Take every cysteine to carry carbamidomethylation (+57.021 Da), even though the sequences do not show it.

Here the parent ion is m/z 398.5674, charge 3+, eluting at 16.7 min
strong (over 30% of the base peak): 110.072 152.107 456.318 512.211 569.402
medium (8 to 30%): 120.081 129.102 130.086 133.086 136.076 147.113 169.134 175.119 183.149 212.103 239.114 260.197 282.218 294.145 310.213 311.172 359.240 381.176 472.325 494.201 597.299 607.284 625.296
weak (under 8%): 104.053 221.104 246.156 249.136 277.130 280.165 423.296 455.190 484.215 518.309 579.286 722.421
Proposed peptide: HTTDGLLK(cr)LK 99%
Modified residues: crotonylation on K8
Theoretical neutral mass: 1192.6816 Da
Error: -1.0 ppm
Share of listed intensity explained: 56%
Bond coverage: 7 of 9
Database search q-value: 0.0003
Taxon: Escherichia coli
Observed mass: 1192.680 Da
Interpreted peaks:
110.072  imm. H
129.102  y_1-H2O
130.086  y_1-NH3
147.113  y_1
221.104  b_2-H2O
239.114  b_2
260.197  y_2
282.218  internal-LK(cr)-CO
310.213  internal-LK(cr)
423.296  internal-LLK(cr)
455.190  b_4
456.318  y_3
484.215  a_5
494.201  b_5-H2O
512.211  b_5
569.402  y_4
597.299  a_6
607.284  b_6-H2O
625.296  b_6

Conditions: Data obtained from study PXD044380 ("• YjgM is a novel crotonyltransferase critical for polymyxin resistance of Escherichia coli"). Species: Escherichia coli. The sample was digested using trypsin. Precursors were fragmented using HCD; instrument: Q Exactive.